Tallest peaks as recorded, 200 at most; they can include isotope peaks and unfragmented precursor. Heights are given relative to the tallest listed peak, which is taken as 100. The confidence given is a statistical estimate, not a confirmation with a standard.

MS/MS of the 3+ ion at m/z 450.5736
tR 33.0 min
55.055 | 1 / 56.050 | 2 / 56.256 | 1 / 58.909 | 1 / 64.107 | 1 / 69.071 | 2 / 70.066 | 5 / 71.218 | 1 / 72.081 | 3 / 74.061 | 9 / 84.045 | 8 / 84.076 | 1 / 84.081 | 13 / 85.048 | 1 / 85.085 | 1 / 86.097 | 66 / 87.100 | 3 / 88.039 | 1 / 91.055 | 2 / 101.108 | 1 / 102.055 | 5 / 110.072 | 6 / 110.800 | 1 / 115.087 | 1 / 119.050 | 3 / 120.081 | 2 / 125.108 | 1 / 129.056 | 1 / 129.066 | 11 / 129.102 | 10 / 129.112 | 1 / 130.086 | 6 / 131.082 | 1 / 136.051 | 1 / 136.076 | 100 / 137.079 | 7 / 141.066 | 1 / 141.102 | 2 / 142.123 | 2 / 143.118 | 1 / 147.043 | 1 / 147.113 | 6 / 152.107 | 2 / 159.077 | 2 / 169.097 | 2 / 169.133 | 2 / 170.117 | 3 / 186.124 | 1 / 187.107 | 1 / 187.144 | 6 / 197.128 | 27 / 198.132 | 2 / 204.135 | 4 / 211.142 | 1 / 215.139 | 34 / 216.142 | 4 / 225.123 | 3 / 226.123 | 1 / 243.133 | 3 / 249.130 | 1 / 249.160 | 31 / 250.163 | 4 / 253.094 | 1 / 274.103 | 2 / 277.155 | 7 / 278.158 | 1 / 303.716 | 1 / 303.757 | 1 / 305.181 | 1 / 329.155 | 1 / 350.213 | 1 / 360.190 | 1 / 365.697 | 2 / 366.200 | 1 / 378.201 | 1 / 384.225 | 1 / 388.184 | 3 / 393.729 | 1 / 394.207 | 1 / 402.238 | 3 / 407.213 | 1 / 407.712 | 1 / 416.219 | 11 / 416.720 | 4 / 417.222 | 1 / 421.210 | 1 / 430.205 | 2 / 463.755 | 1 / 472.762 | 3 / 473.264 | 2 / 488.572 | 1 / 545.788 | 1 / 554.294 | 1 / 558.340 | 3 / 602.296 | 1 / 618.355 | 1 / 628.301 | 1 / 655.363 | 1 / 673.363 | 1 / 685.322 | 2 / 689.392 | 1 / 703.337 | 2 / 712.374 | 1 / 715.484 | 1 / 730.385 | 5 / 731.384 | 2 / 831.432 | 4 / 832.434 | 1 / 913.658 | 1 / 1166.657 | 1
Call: EIYLTGDRPTGK
Match confidence: confident, 99%
Mods: none; Precursor error: +0.2 ppm; Intensity explained: 79%; Bond coverage: 10 of 11; Observed mass: 1348.699 Da
Labelled peaks: 136.076 imm Y, 86.097 imm L/I, 215.139 a2+, 249.160 IY-CO internal, 84.081 imm K-NH3, 416.219 y8++, 129.102 y1-H2O+, 74.061 y1++, 84.045 imm E-H2O, 277.155 IY internal, 137.079 imm Y isotope, 147.113 y1+, 130.086 y1-NH3+, 70.066 imm P, 102.055 a1+, 730.385 y7+, 204.135 y2+, 250.163 IY-CO internal isotope, 416.720 y8++ isotope, 831.432 y8+, 216.142 a2+ isotope, 388.184 b3-H2O+, 87.100 imm L/I isotope, 243.133 b2+, 402.238 y4+, 225.123 b2-H2O+, 558.340 y5+, 472.762 y9++, 365.697 y7++, 159.077 TG internal, 473.264 y9++ isotope, 430.205 TGDR internal, 274.103 TGD internal, 731.384 y7+ isotope, 131.082 TG-CO internal, 673.363 y6+, 186.124 y2-H2O+, 329.155 GDR internal, 378.201 a3+, 554.294 y10++, 101.108 imm K, 141.066 TG-H2O internal, 407.712 y8-NH3++, 463.755 y9-H2O++, 407.213 y8-H2O++, 187.107 y2-NH3+, 832.434 y8+ isotope, 384.225 y4-H2O+, 129.112 imm R, 545.788 y10-NH3++, 278.158 IY internal isotope, 602.296 b11++, 88.039 imm D, 417.222 y8++ 2nd isotope, 305.181 y3+, 655.363 y6-H2O+, 712.374 y7-H2O+, 366.200 y7++ isotope, 85.085 imm K-NH3 isotope, 85.048 imm E-H2O isotope

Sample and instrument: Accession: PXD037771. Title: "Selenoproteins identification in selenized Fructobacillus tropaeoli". The sample was taken from Fructobacillus tropaeoli. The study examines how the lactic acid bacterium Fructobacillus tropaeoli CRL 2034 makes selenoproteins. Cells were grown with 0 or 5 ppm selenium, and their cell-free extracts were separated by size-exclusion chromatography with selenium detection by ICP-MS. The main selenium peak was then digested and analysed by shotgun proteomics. Experimental condition: strain: CRL 2034; material: cell-free extract; medium: MRSf; time: 24 h growth; extract: size-exclusion chromatography selenium peak fraction, trypsin digest. The proteins underwent trypsin digestion. Measured on Q Exactive HF (HCD).